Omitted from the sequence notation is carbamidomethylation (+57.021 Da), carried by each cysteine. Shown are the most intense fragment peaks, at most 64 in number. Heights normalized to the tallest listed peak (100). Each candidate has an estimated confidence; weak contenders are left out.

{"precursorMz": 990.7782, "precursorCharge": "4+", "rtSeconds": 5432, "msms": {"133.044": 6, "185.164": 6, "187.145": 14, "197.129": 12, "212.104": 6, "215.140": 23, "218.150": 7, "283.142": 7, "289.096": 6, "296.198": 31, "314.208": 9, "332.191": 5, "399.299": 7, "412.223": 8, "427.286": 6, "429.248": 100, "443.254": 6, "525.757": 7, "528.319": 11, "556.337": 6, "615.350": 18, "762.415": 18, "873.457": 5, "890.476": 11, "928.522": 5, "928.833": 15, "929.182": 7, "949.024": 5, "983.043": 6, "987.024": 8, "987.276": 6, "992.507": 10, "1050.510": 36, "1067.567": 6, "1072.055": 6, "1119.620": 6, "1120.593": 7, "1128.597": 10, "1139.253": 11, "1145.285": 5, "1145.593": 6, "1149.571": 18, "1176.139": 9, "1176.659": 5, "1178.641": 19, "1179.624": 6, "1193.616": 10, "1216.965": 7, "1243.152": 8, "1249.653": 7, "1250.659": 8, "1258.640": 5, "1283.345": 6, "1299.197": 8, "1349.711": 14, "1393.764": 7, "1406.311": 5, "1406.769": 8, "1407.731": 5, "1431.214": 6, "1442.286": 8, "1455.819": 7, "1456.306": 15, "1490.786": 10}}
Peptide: LTVIEPAIERPLRDTALKEGFTCSLVCQFSVPNAK [0.90]
Mods: only the fixed ones; Elemental formula: C175H287N47O53S2; Calculated mass: 3959.0649 Da; Intensity explained: 59%; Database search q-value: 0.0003; Protein's organism: Pogona vitticeps; Observed mass: 3959.084 Da
Peak assignments: y2 at 218.15, y3 at 332.19, y4 at 429.25, y5 at 528.32, y6 at 615.35, y7 at 762.42, y8 at 890.48, y9 at 1050.51, y9 2+ at 525.76, y10 at 1149.57, y12 at 1349.71, b2 at 215.14, b3 at 314.21, b4 at 427.29, b5 at 556.34, b26 2+ at 1455.82, y4-NH3 at 412.22, y8-NH3 at 873.46, b2-H2O at 197.13, b3-H2O at 296.20, a2 at 187.15, a4 at 399.30, internal-PN at 212.10, internal-PNA at 283.14, internal-CQ at 289.10, internal-TVIE at 443.25, imm C(cam) at 133.04

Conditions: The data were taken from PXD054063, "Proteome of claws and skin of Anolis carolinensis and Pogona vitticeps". Species listed for the study: Anolis carolinensis and Pogona vitticeps. Recorded for this sample: material: back skin. The digest was prepared with trypsin. Data were collected with HCD fragmentation on Orbitrap Exploris 480.